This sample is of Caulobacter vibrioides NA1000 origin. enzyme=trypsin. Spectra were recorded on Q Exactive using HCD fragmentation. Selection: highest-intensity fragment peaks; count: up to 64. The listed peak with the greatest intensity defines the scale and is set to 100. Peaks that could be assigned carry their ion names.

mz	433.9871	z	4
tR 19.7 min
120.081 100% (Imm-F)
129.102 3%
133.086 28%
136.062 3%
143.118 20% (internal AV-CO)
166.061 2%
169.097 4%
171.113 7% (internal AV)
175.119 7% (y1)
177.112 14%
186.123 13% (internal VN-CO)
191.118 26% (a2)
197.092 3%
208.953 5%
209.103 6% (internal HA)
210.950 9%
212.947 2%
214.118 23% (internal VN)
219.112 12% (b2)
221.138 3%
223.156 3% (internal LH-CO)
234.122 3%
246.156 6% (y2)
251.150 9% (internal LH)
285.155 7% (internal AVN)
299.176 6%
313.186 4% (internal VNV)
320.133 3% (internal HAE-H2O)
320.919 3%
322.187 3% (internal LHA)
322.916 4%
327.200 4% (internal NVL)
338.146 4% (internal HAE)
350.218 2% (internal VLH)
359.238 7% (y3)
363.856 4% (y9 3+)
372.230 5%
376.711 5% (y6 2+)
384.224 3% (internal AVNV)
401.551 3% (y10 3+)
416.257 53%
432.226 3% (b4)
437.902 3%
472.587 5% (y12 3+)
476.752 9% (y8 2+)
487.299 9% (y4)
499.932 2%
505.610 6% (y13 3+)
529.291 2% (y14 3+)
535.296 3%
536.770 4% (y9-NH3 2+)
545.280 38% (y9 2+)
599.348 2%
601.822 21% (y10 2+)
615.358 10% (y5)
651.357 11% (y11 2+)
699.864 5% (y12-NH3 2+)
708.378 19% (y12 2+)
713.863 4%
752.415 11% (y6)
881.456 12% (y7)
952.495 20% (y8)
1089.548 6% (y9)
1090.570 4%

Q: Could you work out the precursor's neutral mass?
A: 1731.919 Da, obtained as 4 × (m/z − 1.00728).

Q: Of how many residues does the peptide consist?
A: 15 residues.

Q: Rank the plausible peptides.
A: FAVNVLHAEHQQLAR, secure

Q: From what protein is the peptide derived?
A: FMN reductase (CCNA_02358, A0A0H3CAG3), residues 81 to 95.

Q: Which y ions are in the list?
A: y1, y2, y3, y4, y5, y6, y7, y8, y9, y10, y11, y12, y13 and y14.